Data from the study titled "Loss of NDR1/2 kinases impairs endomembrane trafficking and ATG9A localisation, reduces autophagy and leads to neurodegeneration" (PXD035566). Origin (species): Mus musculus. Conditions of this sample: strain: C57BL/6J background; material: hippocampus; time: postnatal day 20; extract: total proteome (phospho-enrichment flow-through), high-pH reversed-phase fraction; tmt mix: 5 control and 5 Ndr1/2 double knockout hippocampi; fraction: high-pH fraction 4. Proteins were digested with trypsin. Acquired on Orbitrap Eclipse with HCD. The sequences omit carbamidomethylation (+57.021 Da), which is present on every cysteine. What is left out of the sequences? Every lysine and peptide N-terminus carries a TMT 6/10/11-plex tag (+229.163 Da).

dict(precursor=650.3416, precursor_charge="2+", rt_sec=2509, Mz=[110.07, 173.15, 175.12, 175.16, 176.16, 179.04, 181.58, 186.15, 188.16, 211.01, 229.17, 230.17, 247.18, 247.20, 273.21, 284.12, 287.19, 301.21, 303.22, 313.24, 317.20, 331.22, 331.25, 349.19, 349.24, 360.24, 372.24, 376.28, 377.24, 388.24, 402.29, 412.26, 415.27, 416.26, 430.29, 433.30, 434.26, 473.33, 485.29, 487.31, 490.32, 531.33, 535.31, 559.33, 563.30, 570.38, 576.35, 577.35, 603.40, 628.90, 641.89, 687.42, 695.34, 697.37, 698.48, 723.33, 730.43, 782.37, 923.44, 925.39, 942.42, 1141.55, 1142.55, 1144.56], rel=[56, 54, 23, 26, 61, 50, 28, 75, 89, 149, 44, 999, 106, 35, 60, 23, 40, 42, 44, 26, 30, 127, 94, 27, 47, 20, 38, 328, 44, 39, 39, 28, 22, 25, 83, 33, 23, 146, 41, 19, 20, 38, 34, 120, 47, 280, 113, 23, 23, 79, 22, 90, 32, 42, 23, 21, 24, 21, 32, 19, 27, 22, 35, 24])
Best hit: FGECSNK
Assignment confidence: 0.90
Mods: only the fixed ones; Chemical formula: C50[13C]8H92N12[15N]2O17S; Calculated monoisotopic mass: 1298.6695 Da; Bonds covered: 6 of 6; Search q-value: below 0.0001
Assignments: 376.28 [y1] | 490.32 [y2] | 577.35 [y3] | 923.44 [y6] | 377.24 [b1] | 434.26 [b2] | 563.30 [b3] | 723.33 [b4] | 349.24 [a1] | 535.31 [a3] | 695.34 [a4] | 230.17 [tag ion]